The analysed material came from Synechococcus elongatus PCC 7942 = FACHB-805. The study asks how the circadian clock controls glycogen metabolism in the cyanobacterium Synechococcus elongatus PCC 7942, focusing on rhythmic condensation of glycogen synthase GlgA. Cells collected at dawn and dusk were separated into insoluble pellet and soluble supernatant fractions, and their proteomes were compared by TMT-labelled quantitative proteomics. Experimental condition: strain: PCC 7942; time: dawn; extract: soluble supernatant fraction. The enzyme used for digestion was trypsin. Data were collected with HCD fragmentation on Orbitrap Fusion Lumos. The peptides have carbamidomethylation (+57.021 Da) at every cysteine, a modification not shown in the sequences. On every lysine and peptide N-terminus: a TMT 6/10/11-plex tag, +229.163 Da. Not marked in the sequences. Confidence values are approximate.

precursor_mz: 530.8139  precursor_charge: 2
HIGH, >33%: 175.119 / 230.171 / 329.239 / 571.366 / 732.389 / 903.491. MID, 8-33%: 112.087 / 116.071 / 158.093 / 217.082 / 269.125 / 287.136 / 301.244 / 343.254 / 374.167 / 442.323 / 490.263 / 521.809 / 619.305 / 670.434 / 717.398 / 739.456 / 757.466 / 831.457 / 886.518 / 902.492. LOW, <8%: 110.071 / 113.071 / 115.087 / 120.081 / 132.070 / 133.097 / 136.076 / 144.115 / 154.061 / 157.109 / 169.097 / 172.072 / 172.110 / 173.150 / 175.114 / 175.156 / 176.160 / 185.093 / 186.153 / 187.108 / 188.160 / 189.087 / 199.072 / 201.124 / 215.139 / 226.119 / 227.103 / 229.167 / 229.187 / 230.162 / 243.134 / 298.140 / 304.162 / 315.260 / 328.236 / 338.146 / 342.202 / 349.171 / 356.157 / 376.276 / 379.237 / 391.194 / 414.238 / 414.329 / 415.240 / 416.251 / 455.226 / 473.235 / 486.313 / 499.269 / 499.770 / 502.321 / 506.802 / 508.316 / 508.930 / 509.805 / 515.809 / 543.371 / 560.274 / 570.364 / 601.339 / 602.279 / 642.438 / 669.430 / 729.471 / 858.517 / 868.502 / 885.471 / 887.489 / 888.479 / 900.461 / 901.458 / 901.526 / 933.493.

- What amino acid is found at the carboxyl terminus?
  R, that is, arginine.

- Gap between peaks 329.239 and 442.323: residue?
  The separation is 113.084, consistent with leucine or isoleucine (L/I) at residue mass 113.084.

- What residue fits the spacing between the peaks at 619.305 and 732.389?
  Delta = 113.084; match: leucine or isoleucine (L/I) (residue mass 113.084).

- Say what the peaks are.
  y1 +R (175.119); y2 +E (304.162); y3 +S (391.194); y4 +V (490.263); y5 +E (619.305); y6 +I (732.389); b1 +V (329.239); b2 +I (442.323); b3 +E (571.366); b4 +V (670.434); b5 +S (757.466); y1-18 (157.109); y1-17 (158.093); y2-17 (287.136); y3-17 (374.167); y4-17 (473.235); y5-17 (602.279); b5-18 (739.456); b6-18 (868.502); a1 (301.244); a2 (414.329); a3 (543.371); a4 (642.438); a5 (729.471); parent-18^2 (521.809); internal VS-18 (169.097); internal VS (187.108); internal SE-28 (189.087); internal SE-18 (199.072); internal IE-28 (215.139); internal SE (217.082); internal IE (243.134); internal IEV (342.202); imm. R-17 (112.087); cleaved tag (230.171)

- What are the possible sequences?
  VIEVSER
Estimated confidence: 0.99

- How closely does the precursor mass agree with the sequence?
  A theoretical m/z of 530.8136 puts the error at +0.5 ppm.

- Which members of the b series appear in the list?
  b1, b2, b3, b4 and b5.